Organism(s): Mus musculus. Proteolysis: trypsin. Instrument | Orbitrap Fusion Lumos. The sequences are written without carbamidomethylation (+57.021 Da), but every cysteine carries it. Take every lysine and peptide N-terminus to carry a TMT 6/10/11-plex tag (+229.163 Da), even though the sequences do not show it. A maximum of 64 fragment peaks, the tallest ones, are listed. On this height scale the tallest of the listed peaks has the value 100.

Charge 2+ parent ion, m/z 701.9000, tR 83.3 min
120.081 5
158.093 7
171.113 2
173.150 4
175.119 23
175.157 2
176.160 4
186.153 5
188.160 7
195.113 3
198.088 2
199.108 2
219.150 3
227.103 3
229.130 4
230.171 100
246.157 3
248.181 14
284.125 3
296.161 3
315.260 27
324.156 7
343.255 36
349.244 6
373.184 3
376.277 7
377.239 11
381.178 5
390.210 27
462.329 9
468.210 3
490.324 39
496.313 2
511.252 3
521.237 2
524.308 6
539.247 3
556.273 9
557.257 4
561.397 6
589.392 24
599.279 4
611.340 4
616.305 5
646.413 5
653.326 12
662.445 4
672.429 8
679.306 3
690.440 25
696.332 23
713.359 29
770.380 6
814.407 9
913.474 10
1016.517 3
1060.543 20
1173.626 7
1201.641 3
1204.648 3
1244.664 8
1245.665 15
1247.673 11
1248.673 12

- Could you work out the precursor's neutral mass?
  Using (m/z − 1.00728) × 2, the mass is 1401.785 Da.

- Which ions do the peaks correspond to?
  175.119  y1
246.157  y2
390.210  y4
616.305  y6
713.359  y7
814.407  y8
913.474  y9
1060.543  y10
343.255  b1
490.324  b2
589.392  b3
690.440  b4
158.093  y1-NH3
229.130  y2-NH3
373.184  y4-NH3
599.279  y6-NH3
696.332  y7-NH3
672.429  b4-H2O
315.260  a1
462.329  a2
561.397  a3
662.445  a4
171.113  int TP-CO
195.113  int PP
199.108  int TP
227.103  int PE
284.125  int PEG
296.161  int TPP
324.156  int PPE
381.178  int PPEG
468.210  int PPEGS
539.247  int PPEGSA
120.081  imm. F
230.171  tag ion

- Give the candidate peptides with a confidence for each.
  LFVTPPEGSAR
Match confidence: 0.99

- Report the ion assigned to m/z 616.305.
  The signal at m/z 616.305 corresponds to y6, namely the last 6 residues (PEGSAR), charge 1+.